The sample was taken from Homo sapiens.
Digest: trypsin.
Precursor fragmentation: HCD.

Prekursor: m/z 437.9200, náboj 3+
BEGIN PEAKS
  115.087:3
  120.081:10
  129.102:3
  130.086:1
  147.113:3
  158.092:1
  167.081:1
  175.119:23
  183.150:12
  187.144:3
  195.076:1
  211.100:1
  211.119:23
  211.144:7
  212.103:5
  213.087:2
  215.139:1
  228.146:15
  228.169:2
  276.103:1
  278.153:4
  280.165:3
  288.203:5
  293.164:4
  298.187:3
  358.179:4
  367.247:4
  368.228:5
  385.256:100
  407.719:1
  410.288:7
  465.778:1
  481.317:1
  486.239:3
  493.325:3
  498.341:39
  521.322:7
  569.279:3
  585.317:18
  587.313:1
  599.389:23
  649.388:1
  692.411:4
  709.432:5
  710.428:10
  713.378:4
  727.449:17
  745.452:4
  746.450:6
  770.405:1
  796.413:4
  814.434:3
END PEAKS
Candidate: ARPLM(+15.99)QTLPLR
Reliability: high
Modifications: oxidation on M5
Molecular formula: C57H102N18O15S
Calculated monoisotopic mass: 1310.7493 Da
Explained intensity: 82%
Protein: Echinoderm microtubule-associated protein-like 1 (EML1, O00423)
Protein positions: 84-94
Species: Homo sapiens
Observed mass: 1310.738 Da
Order taken from the database: A1-R2, P3-M5
Marked peaks: 175.12 y1, 288.20 y2, 385.26 y3, 498.34 y4, 599.39 y5, 727.45 y6, 228.15 b2, 585.32 b5, 293.16 b5^2, 713.38 b6, 407.72 b7^2, 158.09 y1-NH3, 367.25 y3-H2O, 368.23 y3-NH3, 481.32 y4-NH3, 709.43 y6-H2O, 710.43 y6-NH3, 211.12 b2-NH3, 521.32 b5-CH4SO, 796.41 b7-H2O, 183.15 PL-CO internal, 187.14 TL-CO internal, 211.14 PL internal, 215.14 TL internal, 276.10 M(+15.99)Q internal, 358.18 PLM(+15.99) internal, 486.24 PLM(+15.99)Q internal